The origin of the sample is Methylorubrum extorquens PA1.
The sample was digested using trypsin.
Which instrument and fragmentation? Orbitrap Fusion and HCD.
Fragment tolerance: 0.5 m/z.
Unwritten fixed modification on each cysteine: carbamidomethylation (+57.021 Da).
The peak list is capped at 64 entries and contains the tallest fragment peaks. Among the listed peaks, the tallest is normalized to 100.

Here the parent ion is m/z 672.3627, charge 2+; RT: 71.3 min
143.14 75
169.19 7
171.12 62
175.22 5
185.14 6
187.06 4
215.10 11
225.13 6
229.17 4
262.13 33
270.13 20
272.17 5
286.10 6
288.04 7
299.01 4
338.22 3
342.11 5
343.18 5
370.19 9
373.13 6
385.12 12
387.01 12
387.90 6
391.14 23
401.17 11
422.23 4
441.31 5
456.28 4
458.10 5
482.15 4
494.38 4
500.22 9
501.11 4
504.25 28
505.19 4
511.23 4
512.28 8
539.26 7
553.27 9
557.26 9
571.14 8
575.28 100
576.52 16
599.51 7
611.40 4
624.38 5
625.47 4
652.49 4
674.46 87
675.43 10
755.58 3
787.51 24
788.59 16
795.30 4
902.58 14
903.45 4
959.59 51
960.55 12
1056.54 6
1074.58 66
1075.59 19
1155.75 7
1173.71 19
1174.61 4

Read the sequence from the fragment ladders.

The neutral mass calculated from the precursor m/z 672.3627 and charge 2+ is 1342.711 Da.

y series, C-terminal end first, starting from the mass of water plus a proton (19.018):
y1 175.22: +156.20 = R
y2 262.13: +86.91 = S
y3 391.14: +129.01 = E
y4 504.25: +113.11 = L/I
y5 575.28: +71.03 = A
y6 674.46: +99.18 = V
y7 787.51: +113.05 = L/I
y8 902.58: +115.07 = D
y9 959.59: +57.01 = G
y10 1074.58: +114.99 = D
y11 1173.71: +99.13 = V
Mass difference, last y ion to MH+: 170.01 = a gap that may be A + V, or G + L/I (this step gives no order)

Reading from the N-terminal end, the b series starts at a proton (1.007):
b2 171.12: +170.11 = a gap that may be A + V, or G + L/I (this step gives no order)
b3 270.13: +99.01 = V
b4 385.12: +114.99 = D
b6 557.26: +172.14 = a gap that may be A + T, or D + G (this step gives no order)

From these steps alone: {170.11}VDGDLVALESR. Any L could be I.

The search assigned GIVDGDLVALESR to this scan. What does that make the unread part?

170.11 Da is GI, whose residues add up to 170.106.
Total: 1342.709 Da calculated, 1342.711 Da from the precursor.

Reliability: 99%
Peak annotations: 143.14 a2, 171.12 b2, 175.22 y1, 262.13 y2, 270.13 b3, 373.13 y3-H2O, 385.12 b4, 391.14 y3, 504.25 y4, 505.19 y4 13C, 539.26 b6-H2O, 557.26 b6, 575.28 y5, 674.46 y6, 675.43 y6 13C, 787.51 y7, 902.58 y8, 903.45 y8 13C, 959.59 y9, 960.55 y9 13C, 1056.54 y10-H2O, 1074.58 y10, 1075.59 y10 13C, 1155.75 y11-H2O, 1173.71 y11, 1174.61 y11 13C